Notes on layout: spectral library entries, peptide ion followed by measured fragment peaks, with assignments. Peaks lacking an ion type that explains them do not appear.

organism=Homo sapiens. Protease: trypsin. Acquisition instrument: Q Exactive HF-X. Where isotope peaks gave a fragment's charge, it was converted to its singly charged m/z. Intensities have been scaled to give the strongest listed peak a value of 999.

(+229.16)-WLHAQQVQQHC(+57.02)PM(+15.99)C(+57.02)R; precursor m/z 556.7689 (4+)
  101.071, 148 [Q immonium]
  110.072, 999 [H immonium]
  112.087, 39 [R-NH3 immonium]
  133.043, 84 [C(cam) immonium]
  158.093, 29 [y1-NH3]
  175.120, 138 [y1]
  200.104, 51 [internal AQ]
  228.135, 43 [internal QV]
  230.171, 297 [whole tag]
  257.125, 40 [internal QQ]
  298.098, 32 [internal HC(+57.02)]
  318.124, 34 [y2-NH3]
  328.163, 38 [internal AQQ]
  335.152, 58 [y2]
  356.194, 32 [internal QQV]
  388.256, 43 [a1]
  416.251, 239 [b1]
  501.342, 49 [a2]
  515.241, 457 [y4-CH4SO]
  529.336, 390 [b2]
  579.240, 134 [y4]
  638.400, 372 [a3]
  666.395, 403 [b3]
  675.273, 176 [y5-CH4SO]
  737.432, 155 [b4]
  739.270, 48 [y5]
  812.333, 102 [y6-CH4SO]
  837.497, 60 [a5]
  865.492, 271 [b5]
  965.556, 80 [a6]
  976.527, 27 [b6-NH3]
  993.550, 387 [b6]
  1064.623, 53 [a7]
  1092.620, 156 [b7]
  1220.679, 84 [b8]
P(correct): 99%

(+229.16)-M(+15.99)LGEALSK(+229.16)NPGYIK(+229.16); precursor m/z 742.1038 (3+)
  136.076, 48 [Y immonium]
  230.171, 999 [whole tag]
  376.277, 392 [y1]
  377.206, 76 [b1]
  426.292, 71 [b2-CH4SO]
  483.314, 47 [b3-CH4SO]
  489.361, 151 [y2]
  612.357, 121 [b4-CH4SO]
  652.426, 64 [y3]
  683.391, 94 [b5-CH4SO]
  709.448, 71 [y4]
  796.478, 76 [b6-CH4SO]
  806.500, 486 [y5]
  883.511, 42 [b7-CH4SO]
  920.543, 100 [y6]
  1240.770, 132 [b8-CH4SO]
  1277.802, 71 [y7]
  1354.813, 348 [b9-CH4SO]
  1477.920, 59 [y9]
  1508.887, 78 [b11-CH4SO]
  1548.956, 84 [y10]
  1671.953, 116 [b12-CH4SO]
  1735.023, 135 [y12]
  1785.037, 75 [b13-CH4SO]
  1848.108, 93 [y13]
  2224.305, 171 [prec]
P(correct): 99%